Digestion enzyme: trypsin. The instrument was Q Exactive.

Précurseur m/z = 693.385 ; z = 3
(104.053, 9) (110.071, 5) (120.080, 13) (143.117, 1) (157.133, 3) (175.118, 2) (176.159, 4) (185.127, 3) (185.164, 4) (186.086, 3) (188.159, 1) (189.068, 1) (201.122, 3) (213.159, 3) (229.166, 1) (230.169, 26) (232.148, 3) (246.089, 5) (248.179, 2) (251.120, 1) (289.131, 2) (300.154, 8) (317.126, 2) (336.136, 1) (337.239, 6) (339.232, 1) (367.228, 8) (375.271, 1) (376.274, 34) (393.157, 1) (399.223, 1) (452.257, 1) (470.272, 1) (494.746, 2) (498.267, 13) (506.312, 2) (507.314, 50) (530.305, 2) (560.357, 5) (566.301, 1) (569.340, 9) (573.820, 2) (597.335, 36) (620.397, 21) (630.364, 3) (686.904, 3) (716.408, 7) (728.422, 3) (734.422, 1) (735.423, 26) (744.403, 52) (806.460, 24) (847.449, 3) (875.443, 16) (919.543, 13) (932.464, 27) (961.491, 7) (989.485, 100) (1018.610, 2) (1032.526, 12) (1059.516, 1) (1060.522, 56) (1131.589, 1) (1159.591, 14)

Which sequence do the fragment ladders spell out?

Precursor at m/z 693.385 and 3+, hence neutral mass 2077.133 Da.

From a start of water plus a proton (19.018), the y ions read from the C-terminal end:
y1 376.274: +357.256 = K(+229.16)
y2 507.314: +131.040 = M
y3 620.397: +113.083 = L/I
y4 735.423: +115.026 = D
y5 806.460: +71.037 = A
y6 919.543: +113.083 = L/I
y7 1018.610: +99.067 = V
The whole peptide (MH+) lies 1059.53 above the last y ion, matching an unread stretch

b-ion ladder, read starting at the N-terminus, from a single proton (1.007):
b1 367.228: +366.221 = H with the terminal +229.16
b2 498.267: +131.039 = M
b3 597.335: +99.068 = V
b4 744.403: +147.068 = F
b5 875.443: +131.040 = M
b6 932.464: +57.021 = G
b7 989.485: +57.021 = G
b8 1060.522: +71.037 = A
b9 1159.591: +99.069 = V

The sequence assigned to this spectrum is [TMT6plex]-HMVFMGGAVLADIMK[TMT6plex], and its computed mass is 2077.129 Da. The steps do not tell L from I, so the letters chosen there are not shown by the ladders.

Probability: 0.99
Fragment matches: 104.053: imm. M; 110.071: imm. H; 120.080: imm. F; 157.133: internal-LA-CO; 185.127: internal-LA; 185.164: internal-VL-CO; 186.086: internal-GGA; 189.068: internal-MG; 213.159: internal-VL; 230.169: whole tag; 246.089: internal-MGG; 300.154: internal-LAD; 317.126: internal-MGGA; 336.136: internal-FMG; 339.232: a1; 367.228: b1; 376.274: y1; 393.157: internal-FMGG; 399.223: internal-VLAD; 470.272: a2; 498.267: b2; 507.314: y2; 569.340: a3; 597.335: b3; 620.397: y3; 716.408: a4; 735.423: y4; 744.403: b4; 806.460: y5; 847.449: y14-H2O++; 875.443: b5; 919.543: y6; 932.464: b6; 961.491: a7; 989.485: b7; 1018.610: y7; 1032.526: a8; 1060.522: b8; 1131.589: a9; 1159.591: b9